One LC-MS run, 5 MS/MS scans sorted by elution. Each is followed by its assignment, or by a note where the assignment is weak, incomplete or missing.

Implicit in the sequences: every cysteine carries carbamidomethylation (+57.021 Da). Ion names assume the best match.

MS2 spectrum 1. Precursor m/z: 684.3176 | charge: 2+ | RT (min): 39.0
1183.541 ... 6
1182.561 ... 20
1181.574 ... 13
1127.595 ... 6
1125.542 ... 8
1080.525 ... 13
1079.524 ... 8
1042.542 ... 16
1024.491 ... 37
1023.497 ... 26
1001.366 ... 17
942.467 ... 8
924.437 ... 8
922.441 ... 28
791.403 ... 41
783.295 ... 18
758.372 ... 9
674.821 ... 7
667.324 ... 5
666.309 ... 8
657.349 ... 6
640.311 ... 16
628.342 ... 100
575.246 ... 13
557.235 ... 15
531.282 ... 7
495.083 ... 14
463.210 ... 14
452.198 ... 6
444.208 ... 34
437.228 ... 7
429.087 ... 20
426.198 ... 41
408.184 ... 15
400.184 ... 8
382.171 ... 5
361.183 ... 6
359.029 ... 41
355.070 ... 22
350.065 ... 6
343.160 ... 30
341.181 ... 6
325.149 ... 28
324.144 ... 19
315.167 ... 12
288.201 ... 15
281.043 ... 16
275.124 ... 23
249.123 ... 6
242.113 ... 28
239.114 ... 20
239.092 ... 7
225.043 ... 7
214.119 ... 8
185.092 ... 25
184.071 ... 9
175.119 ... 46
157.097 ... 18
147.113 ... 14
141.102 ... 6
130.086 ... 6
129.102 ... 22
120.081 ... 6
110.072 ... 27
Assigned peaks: 175.119 (y1) | 361.183 (y3) | 531.282 (y5) | 628.342 (y6) | 791.403 (y7) | 922.441 (y8) | 1023.497 (y9) | 1181.574 (y11)
Peptide: [Acetyl]-SGGTTMYPGIADR - very high, 99%
Calculated monoisotopic mass: 1366.6187 Da; Matched intensity: 24%

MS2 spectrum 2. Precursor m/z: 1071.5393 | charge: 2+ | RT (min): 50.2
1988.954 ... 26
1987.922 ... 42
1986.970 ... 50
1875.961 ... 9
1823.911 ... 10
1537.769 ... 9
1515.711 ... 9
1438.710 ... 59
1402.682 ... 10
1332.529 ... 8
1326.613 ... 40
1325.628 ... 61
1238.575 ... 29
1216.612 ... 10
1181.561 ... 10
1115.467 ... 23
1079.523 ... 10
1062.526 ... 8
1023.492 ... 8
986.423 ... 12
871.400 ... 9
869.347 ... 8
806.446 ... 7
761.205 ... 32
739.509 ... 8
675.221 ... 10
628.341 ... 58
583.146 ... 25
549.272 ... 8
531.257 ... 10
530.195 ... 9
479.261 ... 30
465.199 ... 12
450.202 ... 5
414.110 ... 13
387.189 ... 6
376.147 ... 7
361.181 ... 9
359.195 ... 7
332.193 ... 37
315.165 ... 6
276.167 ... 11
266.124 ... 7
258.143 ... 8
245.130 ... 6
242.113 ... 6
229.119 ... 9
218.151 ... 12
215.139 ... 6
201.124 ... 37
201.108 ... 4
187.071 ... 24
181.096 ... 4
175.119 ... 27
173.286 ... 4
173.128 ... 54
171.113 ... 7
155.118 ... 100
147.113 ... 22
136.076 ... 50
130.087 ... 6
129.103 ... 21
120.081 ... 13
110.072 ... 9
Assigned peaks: 175.119 (y1) | 361.181 (y3) | 628.341 (y6) | 1023.492 (y9) | 1181.561 (y11) | 1238.575 (y12) | 1325.628 (y13) | 1438.710 (y14) | 1537.769 (y15) | 1823.911 (y18) | 1986.970 (y19) | 1062.526 (precursor-H2O++) | 258.143 (internal LSG) | 315.165 (internal NTV) | 450.202 (internal YANT) | 136.076 (immonium Y)
Peptide: [Acetyl]-LYANTVLSGGTTMYPGIADR - high, 90%
Calculated monoisotopic mass: 2141.0463 Da; Matched intensity: 34%

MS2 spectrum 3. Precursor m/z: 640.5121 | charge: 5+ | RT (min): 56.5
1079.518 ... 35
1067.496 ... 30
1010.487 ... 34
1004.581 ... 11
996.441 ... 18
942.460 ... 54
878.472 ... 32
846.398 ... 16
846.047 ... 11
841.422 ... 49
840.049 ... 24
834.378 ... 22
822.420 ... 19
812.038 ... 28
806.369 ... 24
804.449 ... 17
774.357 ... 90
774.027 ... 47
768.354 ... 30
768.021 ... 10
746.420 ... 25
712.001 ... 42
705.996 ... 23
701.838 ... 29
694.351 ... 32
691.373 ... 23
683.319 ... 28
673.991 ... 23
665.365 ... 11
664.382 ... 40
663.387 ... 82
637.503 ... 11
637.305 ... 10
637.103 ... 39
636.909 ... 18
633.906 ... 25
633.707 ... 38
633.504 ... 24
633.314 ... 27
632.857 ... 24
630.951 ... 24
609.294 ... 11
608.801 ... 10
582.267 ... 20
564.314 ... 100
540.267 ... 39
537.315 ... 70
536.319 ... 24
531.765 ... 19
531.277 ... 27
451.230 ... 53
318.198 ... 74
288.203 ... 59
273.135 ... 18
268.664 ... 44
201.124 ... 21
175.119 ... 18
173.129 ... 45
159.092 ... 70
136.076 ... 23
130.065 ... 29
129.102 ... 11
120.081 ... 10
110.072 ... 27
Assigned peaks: 175.119 (y1) | 288.203 (y2) | 694.351 (y5) | 841.422 (y6) | 942.460 (y7) | 1079.518 (y8) | 540.267 (y8++) | 608.801 (y9++) | 701.838 (y10++) | 822.420 (y12++) | 1067.496 (y16++) | 712.001 (y16+++) | 774.027 (y17+++) | 812.038 (y18+++) | 663.387 (b6) | 878.472 (b8) | 746.420 (b7-H2O) | 636.909 (precursor-NH3^5) | 110.072 (immonium H) | 120.081 (immonium F) | 136.076 (immonium Y) | 159.092 (immonium W) | 637.103 (precursor-NH3^5 isotope) | 637.305 (precursor-NH3^5 2nd isotope) | 637.503 (precursor-NH3^5 3rd isotope) | 774.357 (y17+++ isotope)
Peptide: IEHGIITNWDDMEKIWHHTFYNELR at M+1 - high, 90%
Calculated monoisotopic mass: 3196.5189 Da; Matched intensity: 46%

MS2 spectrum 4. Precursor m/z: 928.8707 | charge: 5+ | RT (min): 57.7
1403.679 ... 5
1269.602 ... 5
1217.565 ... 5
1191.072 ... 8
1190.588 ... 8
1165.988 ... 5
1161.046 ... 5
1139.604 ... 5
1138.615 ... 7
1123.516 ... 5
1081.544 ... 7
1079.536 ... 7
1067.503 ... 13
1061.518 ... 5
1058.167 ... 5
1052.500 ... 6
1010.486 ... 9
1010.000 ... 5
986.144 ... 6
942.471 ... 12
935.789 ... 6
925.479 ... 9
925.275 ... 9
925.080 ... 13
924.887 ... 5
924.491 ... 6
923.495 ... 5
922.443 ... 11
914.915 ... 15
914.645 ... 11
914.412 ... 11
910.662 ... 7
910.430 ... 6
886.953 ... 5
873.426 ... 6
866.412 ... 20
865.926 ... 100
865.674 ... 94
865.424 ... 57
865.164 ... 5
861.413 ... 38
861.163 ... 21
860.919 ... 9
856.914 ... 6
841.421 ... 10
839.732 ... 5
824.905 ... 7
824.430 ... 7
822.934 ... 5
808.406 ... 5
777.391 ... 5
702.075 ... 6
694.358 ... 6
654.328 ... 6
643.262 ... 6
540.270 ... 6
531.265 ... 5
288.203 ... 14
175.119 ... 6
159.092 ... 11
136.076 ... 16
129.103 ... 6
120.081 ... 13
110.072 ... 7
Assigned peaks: 175.119 (y1) | 288.203 (y2) | 694.358 (y5) | 841.421 (y6) | 942.471 (y7) | 1079.536 (y8) | 540.270 (y8++) | 886.953 (y13++) | 1010.000 (y15++) | 1067.503 (y16++) | 1217.565 (y18++) | 1061.518 (y8-H2O) | 531.265 (y8-H2O++) | 925.275 (precursor-H2O^5) | 925.479 (precursor-NH3^5) | 110.072 (immonium H) | 120.081 (immonium F) | 136.076 (immonium Y) | 159.092 (immonium W)
Peptide: AQ[Deamidated]SKRGILTLKYPIEHGIVTNWDDMEKIWHHTFYNELR - low, 50%; AQSKRGILTLKYPIEHGIVTNWDDMEKIWHHTFYNELR at M+1 - very low, 35%; AQSKRGILTLKYPIEHGIVTN[Deamidated]WDDMEKIWHHTFYNELR - very low, 5%

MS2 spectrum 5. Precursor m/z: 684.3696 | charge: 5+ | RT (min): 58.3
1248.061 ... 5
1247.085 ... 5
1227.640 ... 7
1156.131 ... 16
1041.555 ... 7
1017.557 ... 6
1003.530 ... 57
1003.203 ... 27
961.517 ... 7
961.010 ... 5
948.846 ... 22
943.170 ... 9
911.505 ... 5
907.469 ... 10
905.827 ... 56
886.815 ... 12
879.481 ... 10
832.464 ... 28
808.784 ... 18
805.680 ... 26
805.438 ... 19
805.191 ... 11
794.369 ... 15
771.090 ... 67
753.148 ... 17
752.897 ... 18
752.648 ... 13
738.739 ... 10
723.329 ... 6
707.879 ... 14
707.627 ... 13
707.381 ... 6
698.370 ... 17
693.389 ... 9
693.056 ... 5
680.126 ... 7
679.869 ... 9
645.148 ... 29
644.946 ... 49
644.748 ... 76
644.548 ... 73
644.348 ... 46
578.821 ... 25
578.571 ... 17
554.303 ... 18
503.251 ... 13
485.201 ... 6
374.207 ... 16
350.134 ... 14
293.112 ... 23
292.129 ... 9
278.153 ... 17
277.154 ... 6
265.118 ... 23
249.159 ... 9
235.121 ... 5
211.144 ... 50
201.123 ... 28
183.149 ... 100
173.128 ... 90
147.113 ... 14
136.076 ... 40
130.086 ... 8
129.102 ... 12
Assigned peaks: 147.113 (y1) | 278.153 (y2) | 554.303 (y4) | 698.370 (y12++) | 693.056 (y18+++) | 738.739 (y19+++) | 1156.131 (y20++) | 771.090 (y20+++) | 808.784 (y21+++) | 832.464 (y22+++) | 886.815 (y23+++) | 905.827 (y24+++) | 948.846 (y25+++) | 1003.203 (y26+++) | 644.348 (y28^5) | 201.123 (b2) | 129.102 (y1-H2O) | 130.086 (y1-NH3) | 374.207 (y3-NH3) | 1003.530 (b18-NH3++) | 173.128 (a2) | 183.149 (internal PI-CO) | 211.144 (internal PI) | 235.121 (internal PH) | 249.159 (internal IY-CO) | 265.118 (internal YE-CO) | 277.154 (internal IY) | 292.129 (internal GYA) | 293.112 (internal YE) | 350.134 (internal YEG) | 503.251 (internal PIYE) | 136.076 (immonium Y) | 644.548 (y28^5 isotope) | 644.748 (y28^5 2nd isotope) | 644.946 (y28^5 3rd isotope) | 693.389 (y18+++ isotope)
Peptide: TVPIYEGYALPHAILRLDLAGRDLTDYLMK - high, 90%
Calculated monoisotopic mass: 3416.8166 Da; Matched intensity: 77%

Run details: organism=Homo sapiens. Fragmented using HCD.